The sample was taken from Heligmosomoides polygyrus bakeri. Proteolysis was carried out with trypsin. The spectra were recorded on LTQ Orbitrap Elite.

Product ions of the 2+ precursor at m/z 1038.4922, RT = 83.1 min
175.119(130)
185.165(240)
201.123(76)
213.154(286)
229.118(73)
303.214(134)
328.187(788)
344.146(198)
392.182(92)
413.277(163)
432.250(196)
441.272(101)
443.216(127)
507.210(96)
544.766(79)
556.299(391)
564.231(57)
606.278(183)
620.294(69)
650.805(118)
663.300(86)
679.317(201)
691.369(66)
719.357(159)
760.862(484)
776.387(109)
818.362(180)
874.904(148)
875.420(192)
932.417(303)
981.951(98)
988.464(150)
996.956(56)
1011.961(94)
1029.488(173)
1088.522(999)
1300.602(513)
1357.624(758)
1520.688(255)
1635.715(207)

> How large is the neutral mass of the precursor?
Computed: 2074.970 Da. Method: (m/z − 1.00728) × 2.

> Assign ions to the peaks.
175.12 is y1 | 185.17 is a2 | 201.12 is internal-DI-28 | 229.12 is internal-DI | 303.21 is y2 | 328.19 is b3 | 344.15 is internal-DID | 392.18 is internal-IDY | 413.28 is a4 | 441.27 is b4 | 443.22 is internal-VDID | 507.21 is internal-DIDY | 544.77 is y9(2+) | 556.30 is b5 | 650.81 is y11(2+) | 679.32 is y12(2+) | 691.37 is a6 | 719.36 is b6 | 776.39 is b7 | 818.36 is y14(2+) | 874.90 is y15(2+) | 932.42 is y16(2+) | 981.95 is y17(2+) | 988.46 is b9 | 1029.49 is parent-18(2+) | 1088.52 is y9 | 1300.60 is y11 | 1357.62 is y12 | 1520.69 is y13 | 1635.72 is y14

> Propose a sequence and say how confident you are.
1. IVDIDYGPDPDDTLDEKR [high, 99%]

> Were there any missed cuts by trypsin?
Uncut after K17; total 1.